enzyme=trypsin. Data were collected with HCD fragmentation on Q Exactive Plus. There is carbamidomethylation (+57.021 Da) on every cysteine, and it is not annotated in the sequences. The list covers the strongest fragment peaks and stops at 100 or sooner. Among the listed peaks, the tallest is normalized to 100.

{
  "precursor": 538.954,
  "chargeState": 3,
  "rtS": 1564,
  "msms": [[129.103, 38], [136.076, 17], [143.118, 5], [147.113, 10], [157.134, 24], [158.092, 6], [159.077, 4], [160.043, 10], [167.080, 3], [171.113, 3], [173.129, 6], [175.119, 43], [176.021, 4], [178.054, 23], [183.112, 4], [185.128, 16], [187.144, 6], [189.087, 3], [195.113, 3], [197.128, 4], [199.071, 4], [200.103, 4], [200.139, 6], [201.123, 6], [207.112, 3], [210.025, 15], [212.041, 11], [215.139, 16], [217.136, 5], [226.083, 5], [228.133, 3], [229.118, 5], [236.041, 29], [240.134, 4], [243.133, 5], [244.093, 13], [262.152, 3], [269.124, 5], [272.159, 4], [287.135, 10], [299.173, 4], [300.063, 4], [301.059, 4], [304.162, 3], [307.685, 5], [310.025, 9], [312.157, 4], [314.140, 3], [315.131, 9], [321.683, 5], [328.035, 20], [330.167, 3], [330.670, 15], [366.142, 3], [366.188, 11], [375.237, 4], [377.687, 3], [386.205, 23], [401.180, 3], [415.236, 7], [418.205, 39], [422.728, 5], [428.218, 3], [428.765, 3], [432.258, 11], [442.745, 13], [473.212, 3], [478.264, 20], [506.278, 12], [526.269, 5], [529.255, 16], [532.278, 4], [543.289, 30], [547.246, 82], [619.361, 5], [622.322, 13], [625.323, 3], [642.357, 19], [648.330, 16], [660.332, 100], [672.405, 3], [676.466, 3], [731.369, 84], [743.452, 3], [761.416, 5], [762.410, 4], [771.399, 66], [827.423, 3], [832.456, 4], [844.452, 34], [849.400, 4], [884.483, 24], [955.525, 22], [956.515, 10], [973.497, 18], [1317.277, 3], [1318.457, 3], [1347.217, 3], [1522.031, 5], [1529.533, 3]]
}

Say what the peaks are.
175.119 y1 | 304.162 y2 | 418.205 y3 | 547.246 y4 | 660.332 y5 | 330.670 y5++ | 731.369 y6 | 366.188 y6++ | 844.452 y7 | 422.728 y7++ | 973.497 y8 | 543.289 b5 | 642.357 b6 | 321.683 b6++ | 771.399 b7 | 386.205 b7++ | 884.483 b8 | 442.745 b8++ | 955.525 b9 | 478.264 b9++ | 158.092 y1-NH3 | 287.135 y2-NH3 | 401.180 y3-NH3 | 827.423 y7-NH3 | 377.687 b7-NH3++ | 157.134 internal IA-CO | 159.077 internal SA | 185.128 internal IA | 200.103 internal AQ | 200.139 internal QV-CO | 201.123 internal VE-CO | 215.139 internal EI-CO | 226.083 internal EN-H2O | 228.133 internal QV | 229.118 internal VE | 243.133 internal EI | 244.093 internal EN

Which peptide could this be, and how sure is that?
KSAQQVEIALENER
Posterior probability: 98%

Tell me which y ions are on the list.
y1, y2, y3, y4, y5, y6, y7 and y8.

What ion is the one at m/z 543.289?
Identity of m/z 543.289: b5 - the first 5 residues (KSAQQ), charge 1+.

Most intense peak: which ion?
The peak at m/z 660.332 belongs to y5, i.e. the last 5 residues (LENER), charge 1+.

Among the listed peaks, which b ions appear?
b5, b6, b7, b8 and b9.